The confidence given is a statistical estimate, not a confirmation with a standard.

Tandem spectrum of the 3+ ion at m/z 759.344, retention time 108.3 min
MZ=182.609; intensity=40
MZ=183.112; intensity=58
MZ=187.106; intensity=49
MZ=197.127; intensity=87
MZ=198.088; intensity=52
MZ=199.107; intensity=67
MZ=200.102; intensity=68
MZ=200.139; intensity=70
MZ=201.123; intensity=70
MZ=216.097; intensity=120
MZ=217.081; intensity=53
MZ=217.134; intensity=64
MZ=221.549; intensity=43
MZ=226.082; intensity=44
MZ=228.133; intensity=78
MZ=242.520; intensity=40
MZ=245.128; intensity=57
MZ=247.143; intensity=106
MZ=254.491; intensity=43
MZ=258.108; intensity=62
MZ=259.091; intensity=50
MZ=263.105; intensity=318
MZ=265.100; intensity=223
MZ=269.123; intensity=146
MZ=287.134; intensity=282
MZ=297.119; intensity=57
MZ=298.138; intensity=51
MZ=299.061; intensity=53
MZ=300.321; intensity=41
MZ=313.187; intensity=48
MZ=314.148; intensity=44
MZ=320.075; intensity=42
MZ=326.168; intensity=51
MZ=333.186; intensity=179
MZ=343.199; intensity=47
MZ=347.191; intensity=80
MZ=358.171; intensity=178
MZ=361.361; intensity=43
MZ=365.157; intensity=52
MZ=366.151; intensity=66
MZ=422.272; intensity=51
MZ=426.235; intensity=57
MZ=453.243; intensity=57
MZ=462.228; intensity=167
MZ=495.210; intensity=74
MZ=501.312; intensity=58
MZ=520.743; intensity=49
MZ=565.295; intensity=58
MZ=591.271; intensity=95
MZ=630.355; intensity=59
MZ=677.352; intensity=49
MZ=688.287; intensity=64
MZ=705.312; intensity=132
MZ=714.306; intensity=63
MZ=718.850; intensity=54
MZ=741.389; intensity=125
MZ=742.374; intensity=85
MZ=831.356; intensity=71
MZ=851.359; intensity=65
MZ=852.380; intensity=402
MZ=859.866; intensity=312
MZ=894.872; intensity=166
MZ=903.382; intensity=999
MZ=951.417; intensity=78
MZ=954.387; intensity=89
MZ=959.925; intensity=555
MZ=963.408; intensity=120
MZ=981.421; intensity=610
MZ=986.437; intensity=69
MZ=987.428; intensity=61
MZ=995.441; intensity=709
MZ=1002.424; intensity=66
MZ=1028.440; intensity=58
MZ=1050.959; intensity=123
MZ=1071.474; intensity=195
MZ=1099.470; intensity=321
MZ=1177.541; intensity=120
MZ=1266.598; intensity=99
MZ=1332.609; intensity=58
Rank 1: unidentified

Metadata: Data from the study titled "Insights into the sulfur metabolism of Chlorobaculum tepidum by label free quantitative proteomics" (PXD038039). The biological source of the sample is Chlorobaculum tepidum TLS. Recorded for this sample: material: whole cell lysate; time: 20 hours post incubation. The proteins underwent trypsin digestion. Peptide fragmentation: HCD.